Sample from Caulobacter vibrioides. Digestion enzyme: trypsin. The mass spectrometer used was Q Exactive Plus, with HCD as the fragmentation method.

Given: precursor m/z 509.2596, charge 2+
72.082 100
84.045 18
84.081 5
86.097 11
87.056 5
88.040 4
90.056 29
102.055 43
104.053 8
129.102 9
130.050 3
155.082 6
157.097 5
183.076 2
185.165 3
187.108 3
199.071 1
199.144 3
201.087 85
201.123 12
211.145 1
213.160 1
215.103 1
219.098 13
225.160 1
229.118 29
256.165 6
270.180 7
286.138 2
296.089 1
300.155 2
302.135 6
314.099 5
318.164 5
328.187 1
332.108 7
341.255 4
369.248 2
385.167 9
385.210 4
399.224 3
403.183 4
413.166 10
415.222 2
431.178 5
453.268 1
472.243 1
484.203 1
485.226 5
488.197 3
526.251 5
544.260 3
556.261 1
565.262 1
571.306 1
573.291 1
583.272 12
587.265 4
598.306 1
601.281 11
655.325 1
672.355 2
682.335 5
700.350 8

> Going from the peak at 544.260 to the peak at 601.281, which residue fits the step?
Difference 57.021, in line with glycine (G) (residue mass 57.021).

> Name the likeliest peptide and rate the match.
1. ESDVLGVVEA (secure, 99%)

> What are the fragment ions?
90.056 (y_1) | 219.098 (y_2) | 318.164 (y_3) | 332.108 (b_3) | 431.178 (b_4) | 544.260 (b_5) | 601.281 (b_6) | 700.350 (b_7) | 201.087 (y_2-H2O) | 300.155 (y_3-H2O) | 399.224 (y_4-H2O) | 199.071 (b_2-H2O) | 314.099 (b_3-H2O) | 413.166 (b_4-H2O) | 526.251 (b_5-H2O) | 583.272 (b_6-H2O) | 682.335 (b_7-H2O) | 102.055 (a_1) | 403.183 (a_4) | 672.355 (a_7) | 129.102 (int GV-CO) | 157.097 (int GV) | 185.165 (int VL-CO) | 187.108 (int DV-CO) | 199.144 (int VV) | 201.123 (int VE-CO) | 213.160 (int VL) | 215.103 (int DV) | 229.118 (int VE) | 256.165 (int GVV) | 270.180 (int VLG) | 302.135 (int SDV) | 328.187 (int DVL) | 369.248 (int VLGV) | 385.210 (int DVLG) | 72.082 (imm V) | 84.045 (imm E-H2O) | 86.097 (imm L/I) | 88.040 (imm D)

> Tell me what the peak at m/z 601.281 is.
The m/z 601.281 peak is b_6, meaning the first 6 residues (ESDVLG), charge 1+.

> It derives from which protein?
Co-chaperonin GroES (groES, B8H164), residues 87 to 96.